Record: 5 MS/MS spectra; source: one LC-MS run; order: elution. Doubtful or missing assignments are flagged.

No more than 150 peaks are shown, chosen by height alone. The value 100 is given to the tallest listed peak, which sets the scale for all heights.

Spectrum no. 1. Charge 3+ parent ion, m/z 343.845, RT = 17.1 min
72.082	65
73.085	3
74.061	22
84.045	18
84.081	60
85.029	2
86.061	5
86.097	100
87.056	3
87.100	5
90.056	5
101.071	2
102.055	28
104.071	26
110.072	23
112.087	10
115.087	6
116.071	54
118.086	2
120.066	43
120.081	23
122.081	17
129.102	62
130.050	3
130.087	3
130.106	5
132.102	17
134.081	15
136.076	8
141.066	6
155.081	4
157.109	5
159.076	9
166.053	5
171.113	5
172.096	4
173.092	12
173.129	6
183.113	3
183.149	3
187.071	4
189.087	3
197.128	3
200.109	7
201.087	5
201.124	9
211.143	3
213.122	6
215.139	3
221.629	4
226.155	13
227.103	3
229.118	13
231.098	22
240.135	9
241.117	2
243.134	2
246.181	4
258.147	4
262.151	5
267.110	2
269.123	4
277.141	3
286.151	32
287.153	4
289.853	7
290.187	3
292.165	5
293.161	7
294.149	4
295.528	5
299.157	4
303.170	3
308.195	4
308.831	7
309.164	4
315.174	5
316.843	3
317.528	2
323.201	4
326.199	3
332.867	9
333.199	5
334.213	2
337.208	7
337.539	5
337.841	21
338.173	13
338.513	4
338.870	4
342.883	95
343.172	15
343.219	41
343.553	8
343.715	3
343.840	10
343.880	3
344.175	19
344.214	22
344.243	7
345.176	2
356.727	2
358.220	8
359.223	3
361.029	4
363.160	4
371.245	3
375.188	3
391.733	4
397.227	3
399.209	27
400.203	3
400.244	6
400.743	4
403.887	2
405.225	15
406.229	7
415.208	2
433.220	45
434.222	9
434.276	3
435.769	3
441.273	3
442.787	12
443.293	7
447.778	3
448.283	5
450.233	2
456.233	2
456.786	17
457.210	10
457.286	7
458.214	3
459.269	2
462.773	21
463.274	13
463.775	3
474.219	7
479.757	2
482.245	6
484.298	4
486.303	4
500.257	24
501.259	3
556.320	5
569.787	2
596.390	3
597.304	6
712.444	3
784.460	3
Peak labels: 262.151 -> y2+ +RS, 399.209 -> y3+ +H, 200.109 -> y3++, 500.257 -> y4+ +T, 597.304 -> y5+ +P, 299.157 -> y5++, 286.151 -> b2+ +RE, 433.220 -> b3+ +F, 482.245 -> y4-H2O+, 269.123 -> b2-NH3+, 415.208 -> b3-H2O+, 405.225 -> a3+, 337.841 -> p-H2O+++, 74.061 -> Imm-T, 84.045 -> Imm-E-H2O, 102.055 -> Imm-E, 110.072 -> Imm-H, 112.087 -> Imm-R-NH3, 120.081 -> Imm-F, 287.153 -> b2+ M+1, 338.173 -> p-H2O+++ M+1, 406.229 -> a3+ M+1, 434.222 -> b3+ M+1, 501.259 -> y4+ M+1
Sequence: REFPTHRS (95%)
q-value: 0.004
Protein's organism: Homo sapiens

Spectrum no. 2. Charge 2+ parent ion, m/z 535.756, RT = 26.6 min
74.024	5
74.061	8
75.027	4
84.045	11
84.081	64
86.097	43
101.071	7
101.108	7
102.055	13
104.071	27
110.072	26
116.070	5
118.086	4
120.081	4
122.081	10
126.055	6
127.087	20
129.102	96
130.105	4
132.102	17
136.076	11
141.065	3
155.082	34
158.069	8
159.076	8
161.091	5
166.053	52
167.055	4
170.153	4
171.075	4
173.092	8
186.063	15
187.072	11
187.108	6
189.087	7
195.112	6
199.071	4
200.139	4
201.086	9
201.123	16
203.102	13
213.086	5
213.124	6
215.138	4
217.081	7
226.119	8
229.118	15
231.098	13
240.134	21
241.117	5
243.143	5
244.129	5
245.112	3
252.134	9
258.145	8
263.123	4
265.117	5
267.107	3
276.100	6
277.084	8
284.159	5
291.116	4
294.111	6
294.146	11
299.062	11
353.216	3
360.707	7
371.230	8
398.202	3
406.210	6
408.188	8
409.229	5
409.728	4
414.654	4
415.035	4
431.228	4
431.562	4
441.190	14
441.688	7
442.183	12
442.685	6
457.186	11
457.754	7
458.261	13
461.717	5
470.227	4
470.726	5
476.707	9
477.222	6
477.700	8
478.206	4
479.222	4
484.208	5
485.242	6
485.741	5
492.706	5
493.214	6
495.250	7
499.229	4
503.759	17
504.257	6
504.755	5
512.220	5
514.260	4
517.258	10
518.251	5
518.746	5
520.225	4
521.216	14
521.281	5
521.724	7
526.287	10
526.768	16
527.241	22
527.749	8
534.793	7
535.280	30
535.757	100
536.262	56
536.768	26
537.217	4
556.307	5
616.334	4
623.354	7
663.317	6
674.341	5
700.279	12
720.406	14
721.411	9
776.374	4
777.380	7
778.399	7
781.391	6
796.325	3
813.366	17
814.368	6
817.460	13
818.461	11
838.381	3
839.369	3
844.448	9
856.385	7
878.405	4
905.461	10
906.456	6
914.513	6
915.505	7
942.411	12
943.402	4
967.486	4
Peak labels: 166.053 -> y1+ +M(ox), 700.279 -> y5+, 813.366 -> y6+ +L, 942.411 -> y7+ +E, 258.145 -> b2+ +KE, 371.230 -> b3+ +L, 905.461 -> b7+, 265.117 -> y2-CH4SO+, 240.134 -> b2-H2O+, 241.117 -> b2-NH3+, 353.216 -> b3-H2O+, 101.108 -> a1+, 503.759 -> p-CH4SO++, 527.241 -> p-NH3++, 535.757 -> p++, 84.045 -> Imm-E-H2O, 84.081 -> Imm-K-NH3, 86.097 -> Imm-L/I, 102.055 -> Imm-E, 136.076 -> Imm-Y, 167.055 -> y1+ M+1, 504.257 -> p-CH4SO++ M+1, 504.755 -> p-CH4SO++ M+2, 536.262 -> p++ M+1, 536.768 -> p++ M+2, 814.368 -> y6+ M+1
Sequence: KELEEIYM(ox) (30%)

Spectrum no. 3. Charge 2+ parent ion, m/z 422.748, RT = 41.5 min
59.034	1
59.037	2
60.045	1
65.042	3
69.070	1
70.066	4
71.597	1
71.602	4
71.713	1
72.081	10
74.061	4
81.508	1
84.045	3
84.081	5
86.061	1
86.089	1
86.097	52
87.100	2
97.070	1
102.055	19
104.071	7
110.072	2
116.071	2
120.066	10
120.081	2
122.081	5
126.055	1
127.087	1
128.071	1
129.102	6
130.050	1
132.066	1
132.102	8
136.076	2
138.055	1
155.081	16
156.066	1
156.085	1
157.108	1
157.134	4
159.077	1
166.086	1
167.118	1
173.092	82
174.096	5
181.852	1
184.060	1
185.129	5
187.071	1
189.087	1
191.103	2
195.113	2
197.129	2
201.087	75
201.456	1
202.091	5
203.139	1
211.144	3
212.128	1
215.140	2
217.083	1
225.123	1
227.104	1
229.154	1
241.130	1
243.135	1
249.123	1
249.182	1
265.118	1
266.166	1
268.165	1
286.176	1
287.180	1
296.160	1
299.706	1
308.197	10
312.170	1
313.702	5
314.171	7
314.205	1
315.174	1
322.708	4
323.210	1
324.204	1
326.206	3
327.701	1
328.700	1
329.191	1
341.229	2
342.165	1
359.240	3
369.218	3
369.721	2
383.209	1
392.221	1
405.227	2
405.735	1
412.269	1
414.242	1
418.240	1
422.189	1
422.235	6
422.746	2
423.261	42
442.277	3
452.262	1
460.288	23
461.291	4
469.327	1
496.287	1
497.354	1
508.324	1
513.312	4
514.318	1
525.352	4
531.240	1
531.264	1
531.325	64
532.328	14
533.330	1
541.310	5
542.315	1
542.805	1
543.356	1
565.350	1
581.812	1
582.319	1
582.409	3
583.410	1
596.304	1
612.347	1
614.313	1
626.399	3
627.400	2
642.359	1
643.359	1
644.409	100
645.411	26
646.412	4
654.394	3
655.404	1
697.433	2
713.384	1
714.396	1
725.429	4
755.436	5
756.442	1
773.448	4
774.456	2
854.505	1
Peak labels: 120.066 -> y1+ +T, 191.103 -> y2+ +A, 460.288 -> y4+ +RI, 531.325 -> y5+ +A, 266.166 -> y5++, 644.409 -> y6+ +L, 322.708 -> y6++, 773.448 -> y7+ +E, 201.087 -> b2+ +AE, 314.171 -> b3+ +L, 541.310 -> b5+ +AR, 654.394 -> b6+ +I, 327.701 -> b6++, 725.429 -> b7+ +A, 102.055 -> y1-H2O+, 442.277 -> y4-H2O+, 513.312 -> y5-H2O+, 626.399 -> y6-H2O+, 313.702 -> y6-H2O++, 755.436 -> y7-H2O+, 296.160 -> b3-H2O+, 173.092 -> a2+, 286.176 -> a3+, 697.433 -> a7+, 422.746 -> p++, 157.134 -> internal LA-CO, 185.129 -> internal LA, 215.140 -> internal EL-CO, 225.123 -> internal EL-H2O, 243.135 -> internal EL, 341.229 -> internal LAR, 412.269 -> internal ARIA, 74.061 -> Imm-T, 84.045 -> Imm-E-H2O, 86.097 -> Imm-L/I, 87.100 -> Imm-L/I M+1, 174.096 -> a2+ M+1, 202.091 -> b2+ M+1, 314.205 -> y6-H2O++ M+1, 315.174 -> b3+ M+1, 323.210 -> y6++ M+1, 461.291 -> y4+ M+1, 514.318 -> y5-H2O+ M+1, 532.328 -> y5+ M+1, 533.330 -> y5+ M+2, 542.315 -> b5+ M+1, 627.400 -> y6-H2O+ M+1, 645.411 -> y6+ M+1, 646.412 -> y6+ M+2, 756.442 -> y7-H2O+ M+1, 774.456 -> y7+ M+1
Sequence: AELARIAT (90%)

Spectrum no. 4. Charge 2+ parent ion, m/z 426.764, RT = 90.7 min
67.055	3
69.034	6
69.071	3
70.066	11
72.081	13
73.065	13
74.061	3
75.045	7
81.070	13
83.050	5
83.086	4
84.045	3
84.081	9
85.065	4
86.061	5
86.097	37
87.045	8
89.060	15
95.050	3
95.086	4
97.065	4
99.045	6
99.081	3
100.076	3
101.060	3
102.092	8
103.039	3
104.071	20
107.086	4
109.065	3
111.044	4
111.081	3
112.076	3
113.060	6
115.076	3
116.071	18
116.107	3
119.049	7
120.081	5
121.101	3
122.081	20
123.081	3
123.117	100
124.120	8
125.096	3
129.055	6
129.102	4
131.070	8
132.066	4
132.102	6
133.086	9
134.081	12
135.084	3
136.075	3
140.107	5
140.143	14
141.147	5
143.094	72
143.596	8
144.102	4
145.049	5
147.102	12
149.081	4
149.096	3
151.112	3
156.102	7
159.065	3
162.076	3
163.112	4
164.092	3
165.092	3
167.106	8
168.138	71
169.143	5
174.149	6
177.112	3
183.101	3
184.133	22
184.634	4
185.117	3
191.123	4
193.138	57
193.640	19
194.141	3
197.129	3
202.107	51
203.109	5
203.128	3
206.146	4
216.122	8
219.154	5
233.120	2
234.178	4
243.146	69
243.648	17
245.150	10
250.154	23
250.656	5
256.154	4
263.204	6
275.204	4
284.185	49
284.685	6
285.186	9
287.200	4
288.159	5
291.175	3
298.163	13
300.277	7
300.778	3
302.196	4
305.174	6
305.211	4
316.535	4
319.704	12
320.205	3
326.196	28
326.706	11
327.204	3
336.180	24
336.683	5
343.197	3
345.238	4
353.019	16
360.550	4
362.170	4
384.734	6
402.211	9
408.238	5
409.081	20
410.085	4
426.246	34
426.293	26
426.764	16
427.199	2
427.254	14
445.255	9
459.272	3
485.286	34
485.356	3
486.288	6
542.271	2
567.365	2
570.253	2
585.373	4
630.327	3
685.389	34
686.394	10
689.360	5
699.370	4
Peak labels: no assignments
Sequence: not identified

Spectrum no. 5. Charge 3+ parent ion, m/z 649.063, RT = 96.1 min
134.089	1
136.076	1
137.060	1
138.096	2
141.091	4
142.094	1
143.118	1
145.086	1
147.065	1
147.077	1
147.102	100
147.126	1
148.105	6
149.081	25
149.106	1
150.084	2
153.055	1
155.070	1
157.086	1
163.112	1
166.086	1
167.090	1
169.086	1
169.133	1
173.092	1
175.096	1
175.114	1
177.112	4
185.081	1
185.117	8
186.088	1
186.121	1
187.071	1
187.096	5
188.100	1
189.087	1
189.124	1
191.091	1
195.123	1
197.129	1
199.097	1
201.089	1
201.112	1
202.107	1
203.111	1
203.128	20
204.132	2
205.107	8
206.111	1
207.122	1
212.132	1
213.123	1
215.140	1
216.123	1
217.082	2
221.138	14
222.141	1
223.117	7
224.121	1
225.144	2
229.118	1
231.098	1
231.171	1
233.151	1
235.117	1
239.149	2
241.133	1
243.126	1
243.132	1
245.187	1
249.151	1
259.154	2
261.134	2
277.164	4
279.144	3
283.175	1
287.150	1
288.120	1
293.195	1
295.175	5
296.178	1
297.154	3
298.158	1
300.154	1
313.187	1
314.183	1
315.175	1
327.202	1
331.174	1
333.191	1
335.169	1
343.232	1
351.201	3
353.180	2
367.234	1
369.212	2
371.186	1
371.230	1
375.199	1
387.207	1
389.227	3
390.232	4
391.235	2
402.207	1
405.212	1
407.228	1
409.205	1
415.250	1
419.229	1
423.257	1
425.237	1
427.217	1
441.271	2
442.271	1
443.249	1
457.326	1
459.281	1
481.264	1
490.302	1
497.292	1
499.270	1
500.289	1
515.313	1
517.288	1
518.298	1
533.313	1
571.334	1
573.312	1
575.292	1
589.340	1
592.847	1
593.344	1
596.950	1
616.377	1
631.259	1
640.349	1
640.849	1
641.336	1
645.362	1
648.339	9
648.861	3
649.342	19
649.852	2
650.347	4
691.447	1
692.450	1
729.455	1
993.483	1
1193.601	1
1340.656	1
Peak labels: no assignments
Sequence: no peptide assigned

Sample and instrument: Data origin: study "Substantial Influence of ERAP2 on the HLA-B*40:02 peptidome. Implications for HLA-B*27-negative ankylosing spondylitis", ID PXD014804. The material is from Homo sapiens. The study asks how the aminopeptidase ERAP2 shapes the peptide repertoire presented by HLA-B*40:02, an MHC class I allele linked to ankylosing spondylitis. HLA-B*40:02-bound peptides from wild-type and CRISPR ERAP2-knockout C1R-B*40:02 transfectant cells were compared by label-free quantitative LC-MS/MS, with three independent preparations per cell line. Sample details: strain: HMy2.C1R transfected with HLA-B*40:02; material: B lymphoblastoid cells; extract: HLA class I-bound peptides (W6/32 immunoaffinity, acid elution). Prep note: protease digestion skipped. Tandem mass spectra were obtained on Q Exactive by means of HCD fragmentation.